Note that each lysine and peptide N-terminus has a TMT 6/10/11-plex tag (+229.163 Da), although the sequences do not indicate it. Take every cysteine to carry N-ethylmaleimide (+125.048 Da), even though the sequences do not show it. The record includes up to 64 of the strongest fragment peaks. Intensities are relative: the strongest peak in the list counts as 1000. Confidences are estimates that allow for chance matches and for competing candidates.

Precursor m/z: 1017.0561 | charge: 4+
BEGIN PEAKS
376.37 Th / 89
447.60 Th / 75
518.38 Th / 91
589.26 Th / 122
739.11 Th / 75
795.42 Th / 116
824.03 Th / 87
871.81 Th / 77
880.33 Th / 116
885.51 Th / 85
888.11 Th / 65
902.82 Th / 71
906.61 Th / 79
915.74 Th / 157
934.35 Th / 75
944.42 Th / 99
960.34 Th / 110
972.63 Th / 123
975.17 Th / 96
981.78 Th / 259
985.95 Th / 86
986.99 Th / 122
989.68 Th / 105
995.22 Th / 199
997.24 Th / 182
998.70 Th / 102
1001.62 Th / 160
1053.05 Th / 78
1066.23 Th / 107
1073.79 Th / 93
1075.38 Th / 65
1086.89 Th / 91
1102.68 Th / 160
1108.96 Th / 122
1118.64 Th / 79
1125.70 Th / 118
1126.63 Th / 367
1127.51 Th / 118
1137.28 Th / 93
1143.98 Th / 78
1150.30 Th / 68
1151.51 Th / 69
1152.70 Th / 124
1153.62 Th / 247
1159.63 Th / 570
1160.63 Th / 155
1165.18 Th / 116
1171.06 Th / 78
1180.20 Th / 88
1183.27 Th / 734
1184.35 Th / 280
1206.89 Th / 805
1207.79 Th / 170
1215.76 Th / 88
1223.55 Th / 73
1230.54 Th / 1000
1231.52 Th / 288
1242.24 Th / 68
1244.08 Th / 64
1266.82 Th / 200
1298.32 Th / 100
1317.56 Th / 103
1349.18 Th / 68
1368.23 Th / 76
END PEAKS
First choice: TYSTINPTDGSVICQVSLAQVSDVDKAVAAAK selected as M+1, 0.65 or TYSTIN[Deamidated]PTDGSVICQVSLAQVSDVDKAVAAAK, 0.15
Annotation (first sequence): 376.37 = y1 | 518.38 = y3 | 589.26 = y4 | 795.42 = b5 | 972.63 = y15++ | 1244.08 = y19++ | 1266.82 = b21++

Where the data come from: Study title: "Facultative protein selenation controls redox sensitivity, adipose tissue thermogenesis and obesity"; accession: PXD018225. The analysed material came from Mus musculus. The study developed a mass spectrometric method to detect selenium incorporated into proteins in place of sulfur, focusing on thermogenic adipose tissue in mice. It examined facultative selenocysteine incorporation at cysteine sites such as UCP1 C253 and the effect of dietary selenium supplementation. Protein cleavage by trypsin. Fragment spectra were generated by CID and measured on LTQ Orbitrap Velos. Fragment masses are of low resolution, good to about 0.5 m/z.